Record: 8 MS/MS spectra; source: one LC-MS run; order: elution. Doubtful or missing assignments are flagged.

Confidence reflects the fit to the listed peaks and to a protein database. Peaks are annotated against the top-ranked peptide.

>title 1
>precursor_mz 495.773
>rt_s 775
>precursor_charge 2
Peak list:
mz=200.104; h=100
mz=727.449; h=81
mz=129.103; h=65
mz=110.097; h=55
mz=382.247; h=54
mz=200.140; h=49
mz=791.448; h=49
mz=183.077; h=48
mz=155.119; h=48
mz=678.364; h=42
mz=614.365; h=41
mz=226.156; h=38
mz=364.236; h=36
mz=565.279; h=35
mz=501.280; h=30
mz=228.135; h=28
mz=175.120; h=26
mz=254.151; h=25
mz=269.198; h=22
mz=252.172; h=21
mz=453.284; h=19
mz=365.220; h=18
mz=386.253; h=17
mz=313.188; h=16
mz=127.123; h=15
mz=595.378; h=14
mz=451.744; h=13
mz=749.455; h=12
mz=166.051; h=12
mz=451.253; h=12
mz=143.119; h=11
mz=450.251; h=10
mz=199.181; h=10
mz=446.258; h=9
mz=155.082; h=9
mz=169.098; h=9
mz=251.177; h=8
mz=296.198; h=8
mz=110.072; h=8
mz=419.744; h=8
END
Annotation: {"175.120": "y1", "450.251": "y3", "565.279": "y4", "678.364": "y5", "791.448": "y6", "200.104": "b2", "313.188": "b3", "386.253": "y3-CH4SO", "501.280": "y4-CH4SO", "614.365": "y5-CH4SO", "727.449": "y6-CH4SO", "451.253": "y7-H2O^2+", "451.744": "y7-NH3^2+", "183.077": "b2-NH3"}
Putative IDs:
1) AQLIDM[+15.9949]KR (very high)
Modified residues: oxidation on M6; Cleavages seen: 5 of 7

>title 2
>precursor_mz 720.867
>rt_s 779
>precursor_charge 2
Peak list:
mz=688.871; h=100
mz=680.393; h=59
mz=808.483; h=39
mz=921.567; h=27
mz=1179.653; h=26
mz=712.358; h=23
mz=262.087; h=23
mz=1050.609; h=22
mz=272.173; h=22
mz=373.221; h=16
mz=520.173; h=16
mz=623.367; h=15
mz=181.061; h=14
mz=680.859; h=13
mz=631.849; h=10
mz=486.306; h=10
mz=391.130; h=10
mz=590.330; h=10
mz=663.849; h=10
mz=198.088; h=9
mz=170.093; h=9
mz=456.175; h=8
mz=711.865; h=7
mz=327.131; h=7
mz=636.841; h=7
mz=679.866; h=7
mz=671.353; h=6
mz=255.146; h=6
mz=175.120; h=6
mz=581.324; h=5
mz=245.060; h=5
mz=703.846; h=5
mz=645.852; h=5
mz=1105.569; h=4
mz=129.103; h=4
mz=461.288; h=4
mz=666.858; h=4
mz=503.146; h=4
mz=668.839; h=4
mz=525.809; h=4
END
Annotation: {"175.120": "y1", "272.173": "y2", "373.221": "y3", "486.306": "y4", "623.367": "y5", "680.393": "y6", "808.483": "y7", "921.567": "y8", "461.288": "y8^2+", "1050.609": "y9", "525.809": "y9^2+", "1179.653": "y10", "590.330": "y10^2+", "663.849": "y11^2+", "262.087": "b2", "391.130": "b3", "520.173": "b4", "255.146": "y2-NH3", "581.324": "y10-H2O^2+", "631.849": "y11-CH4SO^2+", "198.088": "b2-CH4SO", "245.060": "b2-NH3", "327.131": "b3-CH4SO", "456.175": "b4-CH4SO", "503.146": "b4-NH3", "1105.569": "b10-CH4SO", "688.871": "precursor-CH4SO^2+", "711.865": "precursor-H2O^2+", "712.358": "precursor-NH3^2+"}
Putative IDs:
1) NM[+15.9949]EELKGHLTPR (very high)
Modified residues: oxidation on M2; Cleavages seen: 11 of 11

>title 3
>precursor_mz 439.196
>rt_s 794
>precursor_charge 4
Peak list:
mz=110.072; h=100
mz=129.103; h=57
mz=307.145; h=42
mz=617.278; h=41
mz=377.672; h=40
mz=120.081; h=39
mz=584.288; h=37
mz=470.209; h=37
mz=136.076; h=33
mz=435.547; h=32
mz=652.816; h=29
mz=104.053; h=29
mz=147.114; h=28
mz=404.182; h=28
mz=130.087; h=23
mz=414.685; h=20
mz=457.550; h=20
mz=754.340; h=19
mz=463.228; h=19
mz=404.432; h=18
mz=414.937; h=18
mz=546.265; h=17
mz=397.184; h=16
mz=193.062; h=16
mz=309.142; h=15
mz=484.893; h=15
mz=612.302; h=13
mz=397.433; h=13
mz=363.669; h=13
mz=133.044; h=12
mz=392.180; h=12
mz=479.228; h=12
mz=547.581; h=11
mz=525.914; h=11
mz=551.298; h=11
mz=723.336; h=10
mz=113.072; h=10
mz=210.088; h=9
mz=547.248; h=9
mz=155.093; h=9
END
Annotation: {"147.114": "y1", "307.145": "y2", "470.209": "y3", "617.278": "y4", "309.142": "y4^2+", "754.340": "y5", "377.672": "y5^2+", "584.288": "y9^2+", "652.816": "y10^2+", "435.547": "y10^3+", "479.228": "y11^3+", "547.248": "y13^3+", "129.103": "y1-H2O", "130.087": "y1-NH3", "104.053": "Imm-M", "110.072": "Imm-H", "120.081": "Imm-F", "133.044": "Imm-C(cam)", "136.076": "Imm-Y", "547.581": "y13^3+ isotope"}
Putative IDs:
1) NGM[+15.9949]MHGDKIHFYC[+57.0215]K (low)
2) NGMM[+15.9949]HGDKIHFYC[+57.0215]K (low)

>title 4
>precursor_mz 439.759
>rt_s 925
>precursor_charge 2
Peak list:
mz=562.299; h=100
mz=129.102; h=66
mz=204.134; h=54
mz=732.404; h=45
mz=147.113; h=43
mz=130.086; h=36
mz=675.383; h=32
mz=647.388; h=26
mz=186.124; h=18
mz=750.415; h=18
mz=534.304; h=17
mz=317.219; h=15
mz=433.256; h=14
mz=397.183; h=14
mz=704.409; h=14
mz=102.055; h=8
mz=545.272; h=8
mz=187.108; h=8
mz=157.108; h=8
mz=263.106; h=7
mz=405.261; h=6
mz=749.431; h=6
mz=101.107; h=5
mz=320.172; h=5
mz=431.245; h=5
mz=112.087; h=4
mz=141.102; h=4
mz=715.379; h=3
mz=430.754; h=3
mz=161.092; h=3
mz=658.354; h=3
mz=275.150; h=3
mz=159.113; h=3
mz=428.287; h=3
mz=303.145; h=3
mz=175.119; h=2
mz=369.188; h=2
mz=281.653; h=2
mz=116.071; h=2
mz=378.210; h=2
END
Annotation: {"147.113": "y1", "204.134": "y2", "317.219": "y3", "320.172": "b2", "433.256": "b3", "562.299": "b4", "281.653": "b4^2+", "675.383": "b5", "732.404": "b6", "129.102": "y1-H2O", "130.086": "y1-NH3", "186.124": "y2-H2O", "187.108": "y2-NH3", "303.145": "b2-NH3", "545.272": "b4-NH3", "658.354": "b5-NH3", "715.379": "b6-NH3", "405.261": "a3", "534.304": "a4", "647.388": "a5", "704.409": "a6", "430.754": "precursor-H2O^2+", "431.245": "precursor-NH3^2+", "101.107": "Imm-K", "102.055": "Imm-E", "112.087": "Imm-R-NH3"}
Putative IDs:
1) RYLELGK (very high)
Modified residues: none; Cleavages seen: 5 of 6

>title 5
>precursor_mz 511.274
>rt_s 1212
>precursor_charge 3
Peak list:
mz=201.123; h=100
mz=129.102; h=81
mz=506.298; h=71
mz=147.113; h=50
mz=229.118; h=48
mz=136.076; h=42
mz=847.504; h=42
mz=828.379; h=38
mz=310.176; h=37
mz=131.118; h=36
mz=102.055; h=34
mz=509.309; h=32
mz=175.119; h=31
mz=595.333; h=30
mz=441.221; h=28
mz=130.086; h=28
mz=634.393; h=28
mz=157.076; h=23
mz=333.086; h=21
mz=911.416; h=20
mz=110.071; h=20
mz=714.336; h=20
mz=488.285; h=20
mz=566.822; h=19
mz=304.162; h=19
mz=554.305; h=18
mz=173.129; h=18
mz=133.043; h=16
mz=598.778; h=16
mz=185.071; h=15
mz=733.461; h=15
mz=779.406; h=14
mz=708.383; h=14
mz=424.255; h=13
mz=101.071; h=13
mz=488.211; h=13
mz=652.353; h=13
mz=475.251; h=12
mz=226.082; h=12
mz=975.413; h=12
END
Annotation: {"147.113": "y1", "310.176": "y2", "506.298": "y4", "634.393": "y5", "733.461": "y6", "847.504": "y7", "424.255": "y7^2+", "509.309": "y9^2+", "566.822": "y10^2+", "595.333": "y11^2+", "652.353": "y12^2+", "229.118": "b2", "129.102": "y1-H2O", "130.086": "y1-NH3", "488.285": "y4-H2O", "201.123": "a2", "102.055": "Imm-E", "136.076": "Imm-Y"}
Putative IDs:
1) VENGDGINVKPVYK (low)
2) VENGDGLNVKPVYK (low)
Probable second peptide in the scan: LC[+57.0215]GDLM[+15.9949]NC[+57.0215]LHER, charge 3, m/z 511.89; its peaks: y1 175.119, y2 304.162, y3 441.221, y4 554.305, y5 714.336, y6 828.379, y7 975.413

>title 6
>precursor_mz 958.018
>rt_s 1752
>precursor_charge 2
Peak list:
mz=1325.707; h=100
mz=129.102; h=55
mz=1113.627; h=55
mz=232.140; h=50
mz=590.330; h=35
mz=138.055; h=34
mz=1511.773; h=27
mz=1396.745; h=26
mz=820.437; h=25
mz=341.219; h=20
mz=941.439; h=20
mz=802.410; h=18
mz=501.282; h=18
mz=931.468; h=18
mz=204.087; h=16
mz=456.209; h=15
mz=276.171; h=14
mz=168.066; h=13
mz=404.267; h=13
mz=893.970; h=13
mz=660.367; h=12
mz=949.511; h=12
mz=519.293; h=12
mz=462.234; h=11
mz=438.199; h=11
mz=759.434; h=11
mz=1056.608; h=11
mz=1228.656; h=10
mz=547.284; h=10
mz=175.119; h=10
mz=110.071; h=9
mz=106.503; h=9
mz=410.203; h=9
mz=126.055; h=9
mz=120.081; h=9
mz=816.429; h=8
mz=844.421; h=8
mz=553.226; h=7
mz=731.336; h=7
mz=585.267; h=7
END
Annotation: {"175.119": "y1", "232.140": "y2", "547.284": "y5", "660.367": "y6", "759.434": "y7", "1056.608": "y10", "1113.627": "y11", "1228.656": "y12", "1325.707": "y13", "1396.745": "y14", "1511.773": "y15", "820.437": "y16^2+", "893.970": "y17^2+", "276.171": "b2", "404.267": "b3", "519.293": "b4", "590.330": "b5", "802.410": "b7", "501.282": "b4-H2O", "949.511": "precursor-NH3^2+", "462.234": "int(FKDA)", "120.081": "Imm-F"}
Putative IDs:
1) KFKDAPDGPTVVLTVDGR (very high)
Modified residues: none; Cleavages seen: 13 of 17

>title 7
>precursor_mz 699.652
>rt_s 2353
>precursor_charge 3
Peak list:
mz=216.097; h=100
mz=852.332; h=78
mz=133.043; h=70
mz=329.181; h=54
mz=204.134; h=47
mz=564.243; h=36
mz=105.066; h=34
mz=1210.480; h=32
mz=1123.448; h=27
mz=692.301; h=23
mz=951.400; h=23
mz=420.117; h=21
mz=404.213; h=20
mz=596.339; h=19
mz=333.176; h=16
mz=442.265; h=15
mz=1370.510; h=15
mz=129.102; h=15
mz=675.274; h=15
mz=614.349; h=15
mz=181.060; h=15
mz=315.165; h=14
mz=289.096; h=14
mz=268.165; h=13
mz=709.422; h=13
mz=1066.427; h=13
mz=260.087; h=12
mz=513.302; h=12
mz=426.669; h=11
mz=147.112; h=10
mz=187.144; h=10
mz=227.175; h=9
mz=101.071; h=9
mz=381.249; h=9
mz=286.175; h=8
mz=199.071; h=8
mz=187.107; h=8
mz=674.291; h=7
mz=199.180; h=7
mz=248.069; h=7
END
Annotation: {"147.112": "y1", "204.134": "y2", "333.176": "y3", "404.213": "y4", "564.243": "y5", "692.301": "y6", "852.332": "y7", "426.669": "y7^2+", "951.400": "y8", "1066.427": "y9", "1123.448": "y10", "1210.480": "y11", "1370.510": "y12", "216.097": "b2", "329.181": "b3", "442.265": "b4", "513.302": "b5", "614.349": "b6", "129.102": "y1-H2O", "187.107": "y2-NH3", "315.165": "y3-H2O", "674.291": "y6-H2O", "675.274": "y6-NH3", "199.071": "b2-NH3", "596.339": "b6-H2O", "709.422": "b7-H2O", "199.180": "int(LL-CO)", "227.175": "int(LL)", "248.069": "int(C[+57.0215]S)", "260.087": "int(SGD)", "268.165": "int(LAT-H2O)", "286.175": "int(LAT)", "289.096": "int(C[+57.0215]Q)", "420.117": "int(C[+57.0215]SGD)", "101.071": "Imm-Q", "133.043": "Imm-C(cam)"}
Putative IDs:
1) SQLLATLC[+57.0215]SGDVC[+57.0215]QC[+57.0215]AEGK (very high)
Modified residues: carbamidomethylation on C8, carbamidomethylation on C13 and carbamidomethylation on C15; Cleavages seen: 17 of 18

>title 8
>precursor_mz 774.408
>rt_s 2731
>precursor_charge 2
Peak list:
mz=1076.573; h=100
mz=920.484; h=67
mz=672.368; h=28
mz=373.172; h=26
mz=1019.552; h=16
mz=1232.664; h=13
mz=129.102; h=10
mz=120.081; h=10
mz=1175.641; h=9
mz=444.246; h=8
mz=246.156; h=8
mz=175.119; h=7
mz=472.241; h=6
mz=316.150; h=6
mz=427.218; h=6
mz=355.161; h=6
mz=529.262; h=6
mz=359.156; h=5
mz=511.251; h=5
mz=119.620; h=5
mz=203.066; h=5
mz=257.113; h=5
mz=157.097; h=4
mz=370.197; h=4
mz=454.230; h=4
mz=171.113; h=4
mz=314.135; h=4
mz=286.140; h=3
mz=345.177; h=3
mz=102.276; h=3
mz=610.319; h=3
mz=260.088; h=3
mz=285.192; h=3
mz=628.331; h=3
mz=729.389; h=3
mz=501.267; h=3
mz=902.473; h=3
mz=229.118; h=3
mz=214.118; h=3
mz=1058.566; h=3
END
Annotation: {"175.119": "y1", "246.156": "y2", "672.368": "y6", "920.484": "y8", "1019.552": "y9", "1076.573": "y10", "1175.641": "y11", "1232.664": "y12", "203.066": "b2", "316.150": "b3", "373.172": "b4", "472.241": "b5", "529.262": "b6", "628.331": "b7", "902.473": "y8-H2O", "1058.566": "y10-H2O", "355.161": "b4-H2O", "454.230": "b5-H2O", "511.251": "b6-H2O", "610.319": "b7-H2O", "345.177": "a4", "444.246": "a5", "501.267": "a6", "129.102": "int(GV-CO)", "157.097": "int(GV)", "171.113": "int(LG)", "214.118": "int(GVG)", "229.118": "int(DL)", "286.140": "int(DLG)", "427.218": "int(PTVE)", "120.081": "Imm-F"}
Putative IDs:
1) SDLGVGVFTPTVEAR (very high)
Modified residues: none; Cleavages seen: 9 of 14

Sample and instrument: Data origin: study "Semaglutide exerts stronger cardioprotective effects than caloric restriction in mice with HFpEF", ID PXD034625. Organism: Mus musculus. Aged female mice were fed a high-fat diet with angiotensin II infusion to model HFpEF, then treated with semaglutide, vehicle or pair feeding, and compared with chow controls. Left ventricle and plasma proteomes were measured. Proteins from plasma digested with trypsin, peptides fractionated offline (Dionex Ultimate 3000), separated by Easy-nLC 1200 and measured on Orbitrap Exploris 480 or Q Exactive HF; DDA library runs, DIA for samples. Digestion of the proteins employed trypsin. Ion dissociation was performed by HCD.